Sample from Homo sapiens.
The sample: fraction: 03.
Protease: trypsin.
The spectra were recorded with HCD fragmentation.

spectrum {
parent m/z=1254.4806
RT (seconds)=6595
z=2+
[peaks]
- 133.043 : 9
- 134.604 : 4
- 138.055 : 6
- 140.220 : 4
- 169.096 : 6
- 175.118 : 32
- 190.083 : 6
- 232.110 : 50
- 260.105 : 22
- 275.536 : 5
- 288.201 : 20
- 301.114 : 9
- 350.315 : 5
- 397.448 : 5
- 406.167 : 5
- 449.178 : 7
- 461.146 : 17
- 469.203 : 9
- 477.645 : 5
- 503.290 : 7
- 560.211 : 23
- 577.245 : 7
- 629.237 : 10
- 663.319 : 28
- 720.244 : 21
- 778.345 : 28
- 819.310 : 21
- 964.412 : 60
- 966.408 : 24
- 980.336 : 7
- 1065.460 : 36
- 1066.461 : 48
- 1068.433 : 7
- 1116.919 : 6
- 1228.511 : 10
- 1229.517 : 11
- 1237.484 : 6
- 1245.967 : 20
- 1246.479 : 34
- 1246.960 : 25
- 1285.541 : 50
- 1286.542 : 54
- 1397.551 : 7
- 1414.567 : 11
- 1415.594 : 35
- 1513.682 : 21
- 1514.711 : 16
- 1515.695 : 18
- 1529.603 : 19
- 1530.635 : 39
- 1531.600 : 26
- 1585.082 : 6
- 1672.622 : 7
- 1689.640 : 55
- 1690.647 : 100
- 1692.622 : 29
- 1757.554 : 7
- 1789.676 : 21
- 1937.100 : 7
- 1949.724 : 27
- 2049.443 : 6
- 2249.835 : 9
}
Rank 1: C(cam)VN(deam)GQC(cam)VC(cam)DEGYTGEDC(cam)SQLR - 90% or C(cam)VNGQ(deam)C(cam)VC(cam)DEGYTGEDC(cam)SQLR - 10%
Positional isomers that this scan does not fully resolve.
Formula: C96H150N30O41S4
Intensity explained: 62%
Protein match: Tenascin (TNC, P24821)
Location: 418-438
Precursor neutral mass: 2506.947 Da
Stretches of unproven order: C1-V2, N3-Q5, G14-E15, S18-Q19
Ions assigned, taking the likeliest candidate:
| m/z | ion |
|---|---|
| 133.04 | a1+ |
| 175.12 | y1+ |
| 232.11 | a2+ |
| 260.11 | b2+ |
| 288.20 | y2+ |
| 301.11 | N(deam)GQ internal |
| 461.15 | N(deam)GQC(cam) internal |
| 503.29 | y4+ |
| 560.21 | b5+ |
| 663.32 | y5+ |
| 720.24 | b6+ |
| 778.35 | y6+ |
| 819.31 | b7+ |
| 964.41 | y8+ |
| 1065.46 | y9+ |
| 1228.51 | y10+ |
| 1229.52 | y10+ M+1 |
| 1245.97 | precursor-NH3++ |
| 1246.48 | precursor-NH3++ M+1 |
| 1285.54 | y11+ |
| 1286.54 | y11+ M+1 |
| 1397.55 | y12-NH3+ |
| 1414.57 | y12+ |
| 1529.60 | y13+ |
| 1672.62 | y14-NH3+ |
| 1689.64 | y14+ |
| 1690.65 | y14+ M+1 |